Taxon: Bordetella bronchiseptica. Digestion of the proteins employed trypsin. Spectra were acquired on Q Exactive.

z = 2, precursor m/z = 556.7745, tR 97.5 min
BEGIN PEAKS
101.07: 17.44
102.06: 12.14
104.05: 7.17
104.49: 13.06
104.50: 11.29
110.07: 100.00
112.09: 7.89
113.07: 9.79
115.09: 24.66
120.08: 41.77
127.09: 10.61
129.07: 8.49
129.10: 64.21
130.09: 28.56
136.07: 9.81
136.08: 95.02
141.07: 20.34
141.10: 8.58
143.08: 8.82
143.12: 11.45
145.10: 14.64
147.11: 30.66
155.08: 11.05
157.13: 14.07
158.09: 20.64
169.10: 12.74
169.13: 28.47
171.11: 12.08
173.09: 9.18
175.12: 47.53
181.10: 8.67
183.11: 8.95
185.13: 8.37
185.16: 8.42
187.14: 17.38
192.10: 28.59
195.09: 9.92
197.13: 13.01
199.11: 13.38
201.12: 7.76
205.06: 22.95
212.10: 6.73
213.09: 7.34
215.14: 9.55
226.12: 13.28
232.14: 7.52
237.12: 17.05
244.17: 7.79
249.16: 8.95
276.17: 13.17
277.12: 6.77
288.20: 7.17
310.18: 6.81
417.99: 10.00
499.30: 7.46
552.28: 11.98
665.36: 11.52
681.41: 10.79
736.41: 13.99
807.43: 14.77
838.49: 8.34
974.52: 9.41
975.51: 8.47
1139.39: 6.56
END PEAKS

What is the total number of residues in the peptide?
A total of 10 residues.

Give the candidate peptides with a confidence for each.
M(ox)GTAAIFETR (very strong, 99%)

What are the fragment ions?
175.12 y_1
276.17 y_2
552.28 y_4
665.36 y_5
736.41 y_6
807.43 y_7
205.06 b_2
158.09 y_1-NH3
141.07 b_2-CH4SO
102.06 E immonium
104.05 M immonium
112.09 R-NH3 immonium
120.08 F immonium

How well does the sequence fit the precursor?
The mass error is +1.1 ppm, as the calculated m/z is 556.7739.

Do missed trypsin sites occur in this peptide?
Zero missed sites.

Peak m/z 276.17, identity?
m/z 276.17 is labelled y_2, which refers to the last 2 residues (TR), charge 1+.